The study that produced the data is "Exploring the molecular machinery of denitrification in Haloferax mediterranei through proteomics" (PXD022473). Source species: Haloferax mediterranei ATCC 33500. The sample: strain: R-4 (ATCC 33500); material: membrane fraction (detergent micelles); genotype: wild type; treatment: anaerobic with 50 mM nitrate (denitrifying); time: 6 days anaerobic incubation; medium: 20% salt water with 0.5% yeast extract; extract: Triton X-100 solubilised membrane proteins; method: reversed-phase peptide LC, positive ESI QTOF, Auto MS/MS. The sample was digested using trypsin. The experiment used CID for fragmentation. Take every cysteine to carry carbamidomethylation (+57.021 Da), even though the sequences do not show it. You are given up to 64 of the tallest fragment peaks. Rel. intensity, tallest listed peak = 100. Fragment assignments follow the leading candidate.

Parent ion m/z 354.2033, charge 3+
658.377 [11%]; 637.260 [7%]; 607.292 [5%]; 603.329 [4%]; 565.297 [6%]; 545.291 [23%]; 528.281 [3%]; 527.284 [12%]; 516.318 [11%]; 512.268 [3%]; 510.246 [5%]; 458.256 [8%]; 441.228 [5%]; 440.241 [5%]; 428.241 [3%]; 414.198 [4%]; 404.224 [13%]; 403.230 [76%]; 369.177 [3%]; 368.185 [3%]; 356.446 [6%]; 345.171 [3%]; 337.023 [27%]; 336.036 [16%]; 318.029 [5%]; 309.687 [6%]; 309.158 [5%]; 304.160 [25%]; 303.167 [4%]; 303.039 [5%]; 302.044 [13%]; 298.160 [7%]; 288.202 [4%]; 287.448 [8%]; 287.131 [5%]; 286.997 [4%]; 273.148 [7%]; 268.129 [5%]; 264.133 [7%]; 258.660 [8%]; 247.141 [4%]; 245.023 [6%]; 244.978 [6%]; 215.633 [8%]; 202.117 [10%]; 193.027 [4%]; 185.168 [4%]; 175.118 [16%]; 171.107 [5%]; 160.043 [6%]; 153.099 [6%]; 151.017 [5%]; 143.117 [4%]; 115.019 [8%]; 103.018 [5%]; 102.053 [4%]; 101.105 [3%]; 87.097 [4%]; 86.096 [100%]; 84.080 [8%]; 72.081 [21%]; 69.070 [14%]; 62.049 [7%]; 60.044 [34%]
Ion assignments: {"imm S": 60.044, "imm V": 72.081, "imm K-NH3": 84.080, "imm L/I": 86.096, "imm E": 102.053, "y1": 175.118, "y3 2+": 202.117, "y4 2+": 258.660, "b5 2+": 273.148, "y2-NH3": 287.131, "y2": 304.160, "b3": 345.171, "y3": 403.230, "b4-H2O": 440.241, "b4-NH3": 441.228, "b4": 458.256, "y4": 516.318, "b5-H2O": 527.284, "b5": 545.291, "b6": 658.377}
Peptide call: KSEISIVER
Confidence: 99%
Molecular formula: C45H81N13O16; Mass error: -4.1 ppm; Matched intensity: 58%; Cleavages seen: 6 of 8; Species: Haloferax mediterranei